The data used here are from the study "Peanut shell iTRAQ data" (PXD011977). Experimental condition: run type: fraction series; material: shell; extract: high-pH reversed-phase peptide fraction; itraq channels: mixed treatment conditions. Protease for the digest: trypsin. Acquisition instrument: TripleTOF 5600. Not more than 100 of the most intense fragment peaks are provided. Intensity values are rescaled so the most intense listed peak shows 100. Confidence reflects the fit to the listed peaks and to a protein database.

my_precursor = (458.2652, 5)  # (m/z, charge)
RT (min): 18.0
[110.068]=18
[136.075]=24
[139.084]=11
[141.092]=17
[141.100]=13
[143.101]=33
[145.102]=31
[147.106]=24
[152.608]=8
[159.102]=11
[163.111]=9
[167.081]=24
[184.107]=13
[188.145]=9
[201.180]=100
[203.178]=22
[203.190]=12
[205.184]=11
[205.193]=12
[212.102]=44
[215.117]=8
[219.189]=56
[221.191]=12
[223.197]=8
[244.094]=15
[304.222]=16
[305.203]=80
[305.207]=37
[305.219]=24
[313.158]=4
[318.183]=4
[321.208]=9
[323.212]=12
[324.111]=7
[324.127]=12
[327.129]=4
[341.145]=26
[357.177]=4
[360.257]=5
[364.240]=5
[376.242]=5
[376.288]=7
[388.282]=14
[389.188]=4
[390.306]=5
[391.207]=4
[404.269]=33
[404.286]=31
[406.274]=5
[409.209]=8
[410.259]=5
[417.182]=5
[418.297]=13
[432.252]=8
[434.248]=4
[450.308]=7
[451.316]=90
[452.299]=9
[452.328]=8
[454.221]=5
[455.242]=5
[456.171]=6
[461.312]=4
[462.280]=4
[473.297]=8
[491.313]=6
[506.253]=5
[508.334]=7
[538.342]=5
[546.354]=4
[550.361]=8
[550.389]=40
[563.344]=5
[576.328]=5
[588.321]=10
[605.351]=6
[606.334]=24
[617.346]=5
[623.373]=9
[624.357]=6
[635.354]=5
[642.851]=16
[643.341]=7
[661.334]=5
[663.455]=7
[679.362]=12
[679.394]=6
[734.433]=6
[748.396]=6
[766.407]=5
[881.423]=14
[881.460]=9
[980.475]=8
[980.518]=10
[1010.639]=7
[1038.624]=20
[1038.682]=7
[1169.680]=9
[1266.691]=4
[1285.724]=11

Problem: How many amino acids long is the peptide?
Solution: 12 amino acid residues.

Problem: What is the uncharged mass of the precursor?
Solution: Neutral mass: 2286.290 Da; formula: (m/z − 1.00728) × 5.

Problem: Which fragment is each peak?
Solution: 451.316 (y1 +K[+304.2054]), 550.389 (y2 +V), 663.455 (y3 +L), 404.286 (b1 +[+304.2054]-V), 491.313 (b2 +S), 606.334 (b3 +D), 1038.624 (b4 +K[+304.2054]), 1169.680 (b5 +M), 642.851 (b6²⁺ +D), 748.396 (b8²⁺ +PN), 473.297 (b2-H2O), 588.321 (b3-H2O), 576.328 (b5-H2O²⁺), 1266.691 (b6-H2O), 376.288 (a1), 1010.639 (a4)

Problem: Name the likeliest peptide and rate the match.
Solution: [+304.2054]-VSDK[+304.2054]MDPNELVK[+304.2054]
Confidence: 99%